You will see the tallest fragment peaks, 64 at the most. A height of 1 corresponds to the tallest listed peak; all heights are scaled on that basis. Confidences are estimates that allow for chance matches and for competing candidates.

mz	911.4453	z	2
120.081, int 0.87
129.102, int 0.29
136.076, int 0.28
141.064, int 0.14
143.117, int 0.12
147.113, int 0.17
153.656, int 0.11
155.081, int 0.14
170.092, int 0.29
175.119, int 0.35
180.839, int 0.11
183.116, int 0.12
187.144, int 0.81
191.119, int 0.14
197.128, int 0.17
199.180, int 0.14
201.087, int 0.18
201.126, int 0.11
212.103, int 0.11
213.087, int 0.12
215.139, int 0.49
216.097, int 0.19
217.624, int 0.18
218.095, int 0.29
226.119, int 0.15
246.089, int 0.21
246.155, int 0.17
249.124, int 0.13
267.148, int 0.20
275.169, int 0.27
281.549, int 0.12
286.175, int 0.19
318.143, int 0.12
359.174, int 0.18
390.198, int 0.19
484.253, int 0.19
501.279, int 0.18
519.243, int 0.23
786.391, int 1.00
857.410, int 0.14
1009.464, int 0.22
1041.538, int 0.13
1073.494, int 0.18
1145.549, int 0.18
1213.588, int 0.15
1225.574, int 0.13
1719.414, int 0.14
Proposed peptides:
#1 FFSAGVGDALATYFEAR 90%
Mods: none | Elemental formula: C85H120N20O25 | Theoretical neutral mass: 1820.8733 Da | Mass error: +1.5 ppm | Intensity explained: 34% | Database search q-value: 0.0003 | Protein match: Glycerol dehydrogenase (PMI2766, B4EYT0) | Position in protein: 168-184 | Observed mass: 1820.876 Da | Order not shown by the fragments: F1-V6, G7-D8, A9-L10, T12-E15
Peak labels: immonium F 120.081; immonium Y 136.076; y1 175.119; internal SAG 216.097; y2 246.155; a2 267.148; internal LAT 286.175; y6 786.391; y7 857.410; y9 1041.538; y11 1213.588

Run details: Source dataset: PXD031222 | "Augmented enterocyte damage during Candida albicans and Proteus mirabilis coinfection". The study's record names Candida albicans and Proteus mirabilis HI4320. The sample: strain: HI4320; medium: KBM cell culture medium; treatment: none (unconditioned medium); time: 5 h. The enzyme used for digestion was trypsin. Measured on Q Exactive HF.